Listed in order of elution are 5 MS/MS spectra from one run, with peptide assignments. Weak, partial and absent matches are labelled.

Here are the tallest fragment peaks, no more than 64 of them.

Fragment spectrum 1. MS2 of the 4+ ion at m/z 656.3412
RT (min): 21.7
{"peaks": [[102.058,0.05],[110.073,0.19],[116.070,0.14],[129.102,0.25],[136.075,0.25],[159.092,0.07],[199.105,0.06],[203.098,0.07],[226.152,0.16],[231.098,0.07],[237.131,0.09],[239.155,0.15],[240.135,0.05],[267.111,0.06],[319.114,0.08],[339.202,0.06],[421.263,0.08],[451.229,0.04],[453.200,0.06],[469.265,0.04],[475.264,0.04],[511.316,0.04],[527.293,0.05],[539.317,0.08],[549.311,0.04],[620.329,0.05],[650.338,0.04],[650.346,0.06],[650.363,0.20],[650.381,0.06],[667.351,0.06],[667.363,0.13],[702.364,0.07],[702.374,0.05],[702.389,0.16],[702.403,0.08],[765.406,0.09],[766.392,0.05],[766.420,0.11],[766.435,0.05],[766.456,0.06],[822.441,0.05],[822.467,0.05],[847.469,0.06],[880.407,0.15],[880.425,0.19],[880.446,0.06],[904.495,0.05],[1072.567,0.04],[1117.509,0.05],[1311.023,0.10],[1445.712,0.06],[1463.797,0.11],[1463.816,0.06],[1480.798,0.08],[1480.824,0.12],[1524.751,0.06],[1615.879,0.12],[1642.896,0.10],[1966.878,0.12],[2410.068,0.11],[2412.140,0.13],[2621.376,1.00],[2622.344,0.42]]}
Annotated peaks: 116.070 -> y1 | 203.098 -> y2 | 620.329 -> y11²⁺ | 1480.798 -> y13 | 2412.140 -> y21 | 822.441 -> b14²⁺ | 1072.567 -> b19²⁺ | 1463.797 -> y13-NH3 | 2622.344 -> precursor | 110.073 -> immonium H | 136.075 -> immonium Y
Rank 1: LPYSHIGCRDQIIFMVGRGYLSP
Estimated confidence: moderate

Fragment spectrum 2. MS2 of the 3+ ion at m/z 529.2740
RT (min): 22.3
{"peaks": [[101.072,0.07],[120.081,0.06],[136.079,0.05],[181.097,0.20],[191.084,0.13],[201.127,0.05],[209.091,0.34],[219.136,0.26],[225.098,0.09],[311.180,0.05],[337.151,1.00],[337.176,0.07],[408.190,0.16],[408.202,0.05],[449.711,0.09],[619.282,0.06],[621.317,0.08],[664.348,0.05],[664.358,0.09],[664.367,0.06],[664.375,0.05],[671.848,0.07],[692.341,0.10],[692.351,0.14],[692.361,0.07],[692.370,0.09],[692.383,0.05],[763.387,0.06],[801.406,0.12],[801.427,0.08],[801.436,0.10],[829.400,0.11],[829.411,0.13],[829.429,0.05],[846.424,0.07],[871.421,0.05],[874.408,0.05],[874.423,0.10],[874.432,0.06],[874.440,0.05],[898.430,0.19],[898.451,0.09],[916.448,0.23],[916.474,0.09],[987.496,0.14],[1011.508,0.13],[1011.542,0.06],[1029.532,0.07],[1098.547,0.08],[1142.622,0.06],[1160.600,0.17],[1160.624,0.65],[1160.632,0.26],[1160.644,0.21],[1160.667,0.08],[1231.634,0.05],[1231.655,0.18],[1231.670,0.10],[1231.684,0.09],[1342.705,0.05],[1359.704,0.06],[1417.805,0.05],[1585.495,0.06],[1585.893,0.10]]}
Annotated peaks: 801.406 -> y8 | 1011.542 -> y10 | 1098.547 -> y11 | 987.496 -> b10
Rank 1: TTTPSSPITTTPSPPT
Estimated confidence: moderate

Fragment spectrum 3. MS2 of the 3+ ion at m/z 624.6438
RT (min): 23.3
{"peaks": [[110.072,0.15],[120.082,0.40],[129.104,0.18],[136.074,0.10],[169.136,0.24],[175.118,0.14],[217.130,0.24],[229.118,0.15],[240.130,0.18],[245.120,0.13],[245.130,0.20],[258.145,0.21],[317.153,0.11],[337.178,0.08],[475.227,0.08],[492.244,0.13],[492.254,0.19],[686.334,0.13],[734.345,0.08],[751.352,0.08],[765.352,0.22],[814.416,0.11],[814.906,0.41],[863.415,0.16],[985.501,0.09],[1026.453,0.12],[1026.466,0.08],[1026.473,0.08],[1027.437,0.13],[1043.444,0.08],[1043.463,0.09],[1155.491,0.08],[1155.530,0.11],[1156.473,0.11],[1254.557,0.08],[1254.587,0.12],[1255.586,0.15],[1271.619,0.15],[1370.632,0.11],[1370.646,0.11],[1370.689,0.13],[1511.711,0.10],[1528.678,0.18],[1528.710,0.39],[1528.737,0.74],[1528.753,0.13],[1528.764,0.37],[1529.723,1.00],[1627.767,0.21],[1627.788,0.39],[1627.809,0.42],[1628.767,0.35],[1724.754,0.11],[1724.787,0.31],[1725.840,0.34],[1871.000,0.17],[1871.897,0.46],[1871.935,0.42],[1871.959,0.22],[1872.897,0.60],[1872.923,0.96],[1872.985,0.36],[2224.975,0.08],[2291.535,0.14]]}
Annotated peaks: 175.118 -> y1 | 492.254 -> y4 | 751.352 -> y6 | 1043.463 -> y8 | 1370.646 -> y11 | 1528.710 -> y13 | 1627.788 -> y14 | 814.416 -> y14²⁺ | 245.130 -> b2 | 475.227 -> y4-NH3 | 734.345 -> y6-NH3 | 1026.453 -> y8-NH3 | 1155.491 -> y9-NH3 | 1254.557 -> y10-NH3 | 1511.711 -> y13-NH3 | 217.130 -> a2 | 1871.897 -> precursor | 240.130 -> int. VGT-H2O | 258.145 -> int. VGT | 120.082 -> immonium F | 136.074 -> immonium Y | 1628.767 -> y14 iso1 | 1872.897 -> precursor iso1
Rank 1: FPVGTVVEYECRPGYR
Estimated confidence: very strong
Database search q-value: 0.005

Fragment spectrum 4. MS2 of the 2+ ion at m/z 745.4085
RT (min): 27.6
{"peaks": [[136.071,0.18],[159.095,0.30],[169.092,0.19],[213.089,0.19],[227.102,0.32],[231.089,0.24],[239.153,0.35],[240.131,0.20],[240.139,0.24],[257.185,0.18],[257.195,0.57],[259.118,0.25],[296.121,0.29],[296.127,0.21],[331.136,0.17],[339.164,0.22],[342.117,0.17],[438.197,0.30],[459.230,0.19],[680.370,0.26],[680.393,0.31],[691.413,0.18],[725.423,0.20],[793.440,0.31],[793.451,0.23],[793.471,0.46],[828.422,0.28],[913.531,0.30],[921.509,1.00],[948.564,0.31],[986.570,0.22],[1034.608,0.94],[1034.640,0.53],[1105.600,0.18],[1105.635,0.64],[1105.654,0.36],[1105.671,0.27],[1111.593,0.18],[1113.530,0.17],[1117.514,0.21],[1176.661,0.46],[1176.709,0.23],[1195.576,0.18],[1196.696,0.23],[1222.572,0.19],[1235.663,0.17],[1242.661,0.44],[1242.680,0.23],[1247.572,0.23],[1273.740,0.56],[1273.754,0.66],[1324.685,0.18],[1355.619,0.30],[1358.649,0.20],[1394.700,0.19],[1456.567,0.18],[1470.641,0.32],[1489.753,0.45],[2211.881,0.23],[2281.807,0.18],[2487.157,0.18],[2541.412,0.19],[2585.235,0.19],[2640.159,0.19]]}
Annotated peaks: 680.370 -> y5 | 793.451 -> y6 | 921.509 -> y7 | 1034.608 -> y8 | 1105.635 -> y9 | 1176.661 -> y10 | 1273.740 -> y11 | 1242.680 -> b11 | 296.127 -> b3-H2O | 438.197 -> b5-H2O | 1111.593 -> b10-H2O | 240.131 -> int. PAA
Rank 1: ESPAALQLRYLQT
Estimated confidence: very strong
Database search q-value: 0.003

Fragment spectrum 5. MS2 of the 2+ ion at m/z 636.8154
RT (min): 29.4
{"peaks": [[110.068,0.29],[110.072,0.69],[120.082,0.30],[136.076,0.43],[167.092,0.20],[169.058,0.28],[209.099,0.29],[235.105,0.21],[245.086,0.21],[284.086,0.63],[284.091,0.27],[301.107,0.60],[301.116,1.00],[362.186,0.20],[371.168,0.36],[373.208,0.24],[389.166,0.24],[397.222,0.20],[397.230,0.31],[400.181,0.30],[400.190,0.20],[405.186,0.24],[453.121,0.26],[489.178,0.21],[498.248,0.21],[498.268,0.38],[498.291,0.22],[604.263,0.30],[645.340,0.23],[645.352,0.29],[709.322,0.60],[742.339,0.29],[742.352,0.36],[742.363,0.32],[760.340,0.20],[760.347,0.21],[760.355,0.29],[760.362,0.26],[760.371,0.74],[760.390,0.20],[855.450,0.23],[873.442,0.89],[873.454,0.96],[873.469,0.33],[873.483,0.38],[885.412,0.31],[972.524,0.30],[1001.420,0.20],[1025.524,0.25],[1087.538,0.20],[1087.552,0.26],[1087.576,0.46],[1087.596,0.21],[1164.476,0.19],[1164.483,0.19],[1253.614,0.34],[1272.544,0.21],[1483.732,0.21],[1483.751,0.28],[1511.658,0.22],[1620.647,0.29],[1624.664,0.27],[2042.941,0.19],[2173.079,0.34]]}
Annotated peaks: 397.222 -> y4 | 498.268 -> y5 | 645.340 -> y6 | 760.362 -> y7 | 873.442 -> y8 | 972.524 -> y9 | 1087.538 -> y10 | 301.116 -> b3 | 400.181 -> b4 | 742.352 -> y7-H2O | 855.450 -> y8-H2O | 169.058 -> b2-NH3 | 284.086 -> b3-NH3 | 110.072 -> immonium H | 120.082 -> immonium F
Rank 1: GQDVIDFTGHAL
Estimated confidence: very strong
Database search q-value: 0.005

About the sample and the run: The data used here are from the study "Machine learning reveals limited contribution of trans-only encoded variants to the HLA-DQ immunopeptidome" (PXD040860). Organism: Homo sapiens. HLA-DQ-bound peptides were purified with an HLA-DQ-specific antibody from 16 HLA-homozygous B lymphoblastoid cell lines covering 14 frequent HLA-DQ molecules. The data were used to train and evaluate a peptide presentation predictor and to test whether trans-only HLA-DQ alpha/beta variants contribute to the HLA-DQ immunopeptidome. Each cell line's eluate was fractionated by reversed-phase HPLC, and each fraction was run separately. Recorded for this sample: run type: fraction series; strain: IHW09100; material: HLA-homozygous B lymphoblastoid cells; medium: RPMI with 15% fetal bovine serum and sodium pyruvate; extract: HLA-DQ-bound peptides (SPVL3 antibody affinity eluate); fraction: RP-HPLC fraction 22. Enzyme: none (no digestion step). MS instrument: TripleTOF 5600.